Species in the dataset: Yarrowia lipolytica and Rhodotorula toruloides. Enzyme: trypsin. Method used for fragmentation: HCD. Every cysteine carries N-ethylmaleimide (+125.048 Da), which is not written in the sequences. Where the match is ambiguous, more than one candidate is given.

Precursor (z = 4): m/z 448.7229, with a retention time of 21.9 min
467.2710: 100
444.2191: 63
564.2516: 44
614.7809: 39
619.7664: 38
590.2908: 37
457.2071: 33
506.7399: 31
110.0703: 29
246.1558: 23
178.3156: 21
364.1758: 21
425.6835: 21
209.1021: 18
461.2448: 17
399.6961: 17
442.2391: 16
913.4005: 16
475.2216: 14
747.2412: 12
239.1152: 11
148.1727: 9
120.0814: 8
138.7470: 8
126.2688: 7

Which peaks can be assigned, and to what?
461.2448 → y(4)
590.2908 → y(5)
364.1758 → y(6)^2
399.6961 → y(7)^2
913.4005 → y(8)
457.2071 → y(8)^2
506.7399 → y(9)^2
564.2516 → y(10)^2
614.7809 → y(11)^2
467.2710 → b(5)
444.2191 → precursor-H2O^4
209.1021 → internal-AH
110.0703 → H immonium

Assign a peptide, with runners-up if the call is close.
VRGPGPTDVDAHEAQSR, 99%

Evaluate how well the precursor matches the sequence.
The calculated m/z equals 448.7238; accordingly, the error equals -1.9 ppm.